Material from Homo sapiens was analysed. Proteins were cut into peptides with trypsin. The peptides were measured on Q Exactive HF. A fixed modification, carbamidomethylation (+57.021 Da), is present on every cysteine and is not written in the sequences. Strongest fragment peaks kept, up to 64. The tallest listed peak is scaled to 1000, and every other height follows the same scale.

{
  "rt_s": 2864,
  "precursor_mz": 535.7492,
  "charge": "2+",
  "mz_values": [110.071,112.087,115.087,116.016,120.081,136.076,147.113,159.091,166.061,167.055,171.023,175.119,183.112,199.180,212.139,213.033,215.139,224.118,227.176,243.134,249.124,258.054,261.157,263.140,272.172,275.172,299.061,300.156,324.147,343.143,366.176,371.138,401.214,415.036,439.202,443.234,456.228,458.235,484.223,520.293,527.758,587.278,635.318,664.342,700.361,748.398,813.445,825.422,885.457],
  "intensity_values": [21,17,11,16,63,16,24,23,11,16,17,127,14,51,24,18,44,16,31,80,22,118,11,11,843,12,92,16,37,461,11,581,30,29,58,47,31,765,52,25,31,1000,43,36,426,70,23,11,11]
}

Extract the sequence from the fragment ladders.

The precursor at m/z 535.7492 with charge 2+ has a neutral mass of 1069.484 Da.

y ladder, read from the C-terminal end, beginning with water plus a proton (19.018):
y1 175.119: +156.101 = R
y2 272.172: +97.053 = P
y3 401.214: +129.042 = E
y4 458.235: +57.021 = G
y5 587.278: +129.043 = E
y6 700.361: +113.083 = L/I
y7 813.445: +113.084 = L/I
Going from the last y ion to the whole peptide (MH+): 257.05 = an unassigned stretch

Start at 1.007 (a proton) and follow the b series from the N-terminus:
b ion 258.054: +257.047 = an unassigned stretch
b ion 371.138: +113.084 = L/I
b ion 484.223: +113.085 = L/I

These singly charged ions give only part of the sequence: (257.047 Da)LLEGEPR. I and L are not distinguished.

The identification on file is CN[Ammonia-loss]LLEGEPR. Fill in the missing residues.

Gap 257.047 -> C[Carbamidomethyl]N[Ammonia-loss] (257.047)
Total: 1069.486 Da calculated, 1069.484 Da from the precursor.

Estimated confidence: 0.90
Explained peaks: 175.119 -> y1, 272.172 -> y2, 401.214 -> y3, 458.235 -> y4, 587.278 -> y5, 700.361 -> y6, 813.445 -> y7, 258.054 -> b2, 371.138 -> b3, 484.223 -> b4, 343.143 -> a3, 456.228 -> a4, 199.180 -> internal LL-CO, 215.139 -> internal LE-CO, 227.176 -> internal LL, 243.134 -> internal LE, 300.156 -> internal LEG, 112.087 -> imm(R-NH3)